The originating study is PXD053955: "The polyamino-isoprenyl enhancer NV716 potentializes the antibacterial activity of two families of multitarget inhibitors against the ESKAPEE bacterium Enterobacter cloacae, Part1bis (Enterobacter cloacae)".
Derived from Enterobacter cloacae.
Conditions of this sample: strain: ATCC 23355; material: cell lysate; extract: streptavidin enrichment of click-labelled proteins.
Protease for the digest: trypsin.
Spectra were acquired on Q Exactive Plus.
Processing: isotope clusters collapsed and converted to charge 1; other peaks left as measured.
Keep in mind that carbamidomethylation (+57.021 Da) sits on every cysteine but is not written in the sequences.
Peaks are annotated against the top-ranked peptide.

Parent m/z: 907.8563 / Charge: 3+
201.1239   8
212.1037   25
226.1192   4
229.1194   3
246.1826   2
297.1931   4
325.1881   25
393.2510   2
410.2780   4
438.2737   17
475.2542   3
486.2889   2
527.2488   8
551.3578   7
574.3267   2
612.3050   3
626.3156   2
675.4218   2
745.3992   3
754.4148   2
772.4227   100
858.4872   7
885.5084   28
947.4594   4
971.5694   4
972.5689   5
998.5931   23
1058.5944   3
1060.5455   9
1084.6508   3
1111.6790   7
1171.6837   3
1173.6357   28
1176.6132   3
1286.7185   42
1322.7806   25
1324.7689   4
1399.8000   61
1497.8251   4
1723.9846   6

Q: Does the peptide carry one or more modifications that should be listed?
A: No reportable modification.

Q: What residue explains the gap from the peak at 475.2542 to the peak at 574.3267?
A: The gap amounts to 99.0725; the matching residue is valine (V) at residue mass 99.0684.

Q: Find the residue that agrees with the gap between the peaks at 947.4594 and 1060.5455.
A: Here the gap is 113.0861, a match for leucine or isoleucine (L/I) with its residue mass of 113.0841.

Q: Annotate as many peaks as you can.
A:
246.18 y_2
475.25 y_4
574.33 y_5
772.42 y_7
885.51 y_8
998.59 y_9
1111.68 y_10
1322.78 y_12
229.12 b_2
612.31 b_6
947.46 b_9
1060.55 b_10
1173.64 b_11
1286.72 b_12
1399.80 b_13
1723.98 b_16
754.41 y_7-H2O
201.12 a_2
212.10 int. PN
226.12 int. PQ
325.19 int. IPN
438.27 int. IIPN
527.25 int. PTVND
551.36 int. PNILI
626.32 int. PTVNDV
675.42 int. PTHILI

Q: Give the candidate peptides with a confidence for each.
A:
  DISPQAPTHILIIPNILIPTVNDVK, secure

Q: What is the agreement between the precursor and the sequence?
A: The error is -0.2 ppm, given a calculated m/z of 907.8565.

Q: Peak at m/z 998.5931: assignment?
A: At m/z 998.5931 the ion is y_9, which denotes the last 9 residues (LIPTVNDVK), charge 1+.